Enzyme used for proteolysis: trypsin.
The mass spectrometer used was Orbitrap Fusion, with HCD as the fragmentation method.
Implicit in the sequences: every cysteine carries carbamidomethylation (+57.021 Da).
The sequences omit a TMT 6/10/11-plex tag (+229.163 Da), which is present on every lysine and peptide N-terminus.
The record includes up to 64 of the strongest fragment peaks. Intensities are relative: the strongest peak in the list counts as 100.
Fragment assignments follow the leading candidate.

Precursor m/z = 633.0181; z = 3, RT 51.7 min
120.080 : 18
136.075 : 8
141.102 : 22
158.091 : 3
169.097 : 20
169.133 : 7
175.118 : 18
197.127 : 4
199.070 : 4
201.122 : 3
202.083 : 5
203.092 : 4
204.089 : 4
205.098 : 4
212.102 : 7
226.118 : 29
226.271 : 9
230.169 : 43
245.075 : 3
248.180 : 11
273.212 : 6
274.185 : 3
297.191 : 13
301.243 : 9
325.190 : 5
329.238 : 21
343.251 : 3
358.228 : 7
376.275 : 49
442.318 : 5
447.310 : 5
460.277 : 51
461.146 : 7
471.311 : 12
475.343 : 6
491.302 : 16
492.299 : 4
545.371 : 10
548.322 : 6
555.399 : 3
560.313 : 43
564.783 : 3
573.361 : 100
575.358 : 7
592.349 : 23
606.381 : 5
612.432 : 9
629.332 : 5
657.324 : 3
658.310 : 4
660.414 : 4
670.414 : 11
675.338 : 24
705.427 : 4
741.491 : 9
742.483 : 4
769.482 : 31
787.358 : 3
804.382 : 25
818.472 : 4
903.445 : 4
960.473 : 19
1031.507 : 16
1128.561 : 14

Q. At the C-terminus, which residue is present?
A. R, that is, arginine.

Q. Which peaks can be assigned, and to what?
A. 175.12 (y1 +R); 274.19 (y2 +V); 560.31 (y5 +GQT); 675.34 (y6 +D); 804.38 (y7 +E); 903.45 (y8 +V); 960.47 (y9 +G); 1031.51 (y10 +A); 1128.56 (y11 +P); 564.78 (y11²⁺); 329.24 (b1 +V); 460.28 (b2 +M); 573.36 (b3 +I); 670.41 (b4 +P); 769.48 (b5 +V); 158.09 (y1-NH3); 657.32 (y6-H2O); 658.31 (y6-NH3); 787.36 (y7-NH3); 301.24 (a1); 545.37 (a3); 741.49 (a5); 141.10 (internal PA-CO); 169.10 (internal PA); 169.13 (internal PV-CO); 197.13 (internal PV); 201.12 (internal TV); 226.12 (internal PAG); 245.08 (internal ED); 230.17 (cleaved tag)

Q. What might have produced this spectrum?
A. VMIPVPAGVEDGQTVR (confidence 0.99)

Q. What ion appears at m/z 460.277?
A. At m/z 460.277 the ion is b2, which denotes the first 2 residues (VM), charge 1+.

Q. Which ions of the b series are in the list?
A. b1, b2, b3, b4 and b5.

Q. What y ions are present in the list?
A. y1, y2, y5, y6, y7, y8, y9, y10 and y11.

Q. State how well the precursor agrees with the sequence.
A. The calculated m/z comes out at 633.0187, for an error of -0.9 ppm.